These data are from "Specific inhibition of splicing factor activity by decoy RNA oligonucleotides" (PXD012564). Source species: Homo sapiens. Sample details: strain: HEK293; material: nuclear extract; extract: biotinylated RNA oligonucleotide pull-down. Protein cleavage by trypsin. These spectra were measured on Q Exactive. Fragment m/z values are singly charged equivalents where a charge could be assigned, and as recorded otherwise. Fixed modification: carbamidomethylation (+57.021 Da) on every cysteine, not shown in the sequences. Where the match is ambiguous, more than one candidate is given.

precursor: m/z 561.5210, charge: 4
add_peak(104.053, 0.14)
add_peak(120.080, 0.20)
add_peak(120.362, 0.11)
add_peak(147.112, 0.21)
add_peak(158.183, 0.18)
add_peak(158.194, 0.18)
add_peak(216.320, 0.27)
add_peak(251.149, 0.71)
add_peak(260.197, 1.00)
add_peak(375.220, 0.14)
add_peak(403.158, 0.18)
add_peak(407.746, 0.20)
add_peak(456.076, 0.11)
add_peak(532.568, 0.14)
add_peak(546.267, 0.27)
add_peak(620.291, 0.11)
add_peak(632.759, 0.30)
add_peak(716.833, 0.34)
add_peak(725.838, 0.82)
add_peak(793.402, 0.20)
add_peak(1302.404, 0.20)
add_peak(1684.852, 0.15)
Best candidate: LHTLVTEHCFPDMTWDIK (prob. 90%)
Molecular formula: C101H151N25O29S2
Calculated monoisotopic mass: 2242.0551 Da
Precursor error: -0.1 ppm
Intensity explained: 65%
Cleavages seen: 6 of 17
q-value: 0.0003
Protein: Large ribosomal subunit protein mL45 (MRPL45, Q9BRJ2)
Location: 160-177
Organism: Homo sapiens
Marked peaks:
mz,ion
147.11,y(1)
260.20,y(2)
375.22,y(3)
251.15,b(2)
546.27,b(9)(2+)
725.84,b(12)(2+)
716.83,b(12)-H2O(2+)
403.16,int. TWD
104.05,imm. M
120.08,imm. F